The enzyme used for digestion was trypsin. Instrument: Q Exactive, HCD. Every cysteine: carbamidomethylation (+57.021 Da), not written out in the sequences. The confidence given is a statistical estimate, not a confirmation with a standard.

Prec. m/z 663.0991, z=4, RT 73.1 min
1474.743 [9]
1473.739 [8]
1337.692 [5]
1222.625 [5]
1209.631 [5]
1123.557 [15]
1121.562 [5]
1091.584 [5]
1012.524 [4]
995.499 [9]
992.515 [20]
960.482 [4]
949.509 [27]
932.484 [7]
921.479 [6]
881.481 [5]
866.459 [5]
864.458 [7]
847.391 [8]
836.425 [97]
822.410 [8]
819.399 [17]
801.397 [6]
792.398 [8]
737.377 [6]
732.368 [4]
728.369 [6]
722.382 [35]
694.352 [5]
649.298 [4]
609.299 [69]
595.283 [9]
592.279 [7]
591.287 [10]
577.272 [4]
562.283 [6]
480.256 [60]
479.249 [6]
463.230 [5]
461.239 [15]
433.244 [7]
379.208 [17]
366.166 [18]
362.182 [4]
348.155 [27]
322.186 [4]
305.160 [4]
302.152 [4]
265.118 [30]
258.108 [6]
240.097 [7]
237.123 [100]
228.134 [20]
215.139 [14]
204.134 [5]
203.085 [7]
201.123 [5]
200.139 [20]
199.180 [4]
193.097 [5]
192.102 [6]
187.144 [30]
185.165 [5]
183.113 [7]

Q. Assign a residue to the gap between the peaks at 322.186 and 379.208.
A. Taking the difference yields 57.022, in agreement with glycine (G), residue mass 57.021.

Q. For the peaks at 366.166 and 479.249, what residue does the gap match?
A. Measured gap 113.083 versus residue mass 113.084: a match to leucine or isoleucine (L/I).

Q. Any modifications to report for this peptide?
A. None to report.

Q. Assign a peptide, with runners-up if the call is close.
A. TYTIMGLVQHSLEQVINIETGFR
Chance of being right: 99%

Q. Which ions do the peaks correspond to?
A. 322.186 y2 | 379.208 y3 | 480.256 y4 | 609.299 y5 | 722.382 y6 | 836.425 y7 | 949.509 y8 | 265.118 b2 | 366.166 b3 | 479.249 b4 | 1473.739 b13 | 737.377 b13 2+ | 801.397 b14 2+ | 305.160 y2-NH3 | 362.182 y3-NH3 | 463.230 y4-NH3 | 591.287 y5-H2O | 819.399 y7-NH3 | 932.484 y8-NH3 | 348.155 b3-H2O | 461.239 b4-H2O | 592.279 b5-H2O | 649.298 b6-H2O | 728.369 b13-H2O 2+ | 792.398 b14-H2O 2+ | 1012.524 b18-NH3 2+ | 237.123 a2 | 183.113 internal SL-H2O | 187.144 internal TI-CO | 200.139 internal VQ-CO | 201.123 internal SL | 215.139 internal TI | 228.134 internal VQ | 240.097 internal EQ-H2O | 258.108 internal EQ | 302.152 internal IMG | 1474.743 b13 13C

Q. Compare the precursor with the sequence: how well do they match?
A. We calculate m/z 663.0981, so the error is +1.5 ppm.

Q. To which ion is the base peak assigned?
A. Peak at m/z 237.123, assigned a2: the first 2 residues (TY), charge 1+, minus CO.